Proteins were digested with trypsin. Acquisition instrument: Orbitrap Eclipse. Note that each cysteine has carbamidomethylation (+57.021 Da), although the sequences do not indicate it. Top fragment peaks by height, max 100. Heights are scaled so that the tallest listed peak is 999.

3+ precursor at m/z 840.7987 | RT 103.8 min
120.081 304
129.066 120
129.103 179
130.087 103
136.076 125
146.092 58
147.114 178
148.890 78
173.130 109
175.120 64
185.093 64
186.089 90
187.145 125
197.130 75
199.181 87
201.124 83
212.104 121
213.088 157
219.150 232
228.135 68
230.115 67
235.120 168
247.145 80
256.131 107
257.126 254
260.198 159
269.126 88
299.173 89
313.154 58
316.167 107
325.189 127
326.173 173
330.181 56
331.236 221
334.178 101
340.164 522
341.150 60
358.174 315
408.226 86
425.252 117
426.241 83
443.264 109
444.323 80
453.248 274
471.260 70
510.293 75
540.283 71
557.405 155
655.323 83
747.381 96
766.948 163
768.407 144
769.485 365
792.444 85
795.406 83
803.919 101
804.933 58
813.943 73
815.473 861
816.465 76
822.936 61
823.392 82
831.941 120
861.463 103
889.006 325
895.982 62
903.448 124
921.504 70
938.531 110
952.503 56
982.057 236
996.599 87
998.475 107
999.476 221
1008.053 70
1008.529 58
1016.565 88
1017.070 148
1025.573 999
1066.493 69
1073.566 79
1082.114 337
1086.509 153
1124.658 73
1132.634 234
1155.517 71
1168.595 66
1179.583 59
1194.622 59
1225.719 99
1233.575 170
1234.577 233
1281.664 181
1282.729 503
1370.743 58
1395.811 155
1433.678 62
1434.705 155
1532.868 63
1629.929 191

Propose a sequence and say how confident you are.
AGQTISSVFPHLGTQNLPDLIAIK - 0.99

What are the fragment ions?
imm. F (120.081); b2 (129.066); y1-H2O (129.103); y1-NH3 (130.087); y1 (147.114); int IS-CO (173.130); int PD-CO (185.093); int GQ (186.089); int IS (201.124); int QT-H2O (212.104); int PD (213.088); int VF-CO (219.150); int NL (228.135); int QT (230.115); int PH (235.120); int VF (247.145); b3 (257.126); y2 (260.198); int SVF-H2O (316.167); int NLP (325.189); int LPD (326.173); a4 (330.181); y3 (331.236); int SVF (334.178); b4-H2O (340.164); b4-NH3 (341.150); b4 (358.174); a5 (443.264); y4 (444.323); b5-H2O (453.248); b5 (471.260); int PDLIA (510.293); b6-H2O (540.283); y5 (557.405); y14(2+) (766.948); y7 (769.485); y15(2+) (815.473); y16(2+) (889.006); y17(2+) (938.531); y18(2+) (982.057); y9 (996.599); y19-H2O(2+) (1016.565); y19-NH3(2+) (1017.070); y19(2+) (1025.573); y20(2+) (1082.114); y10 (1124.658); y21(2+) (1132.634); y11 (1225.719); y12 (1282.729); y13 (1395.811); y14 (1532.868); y15 (1629.929)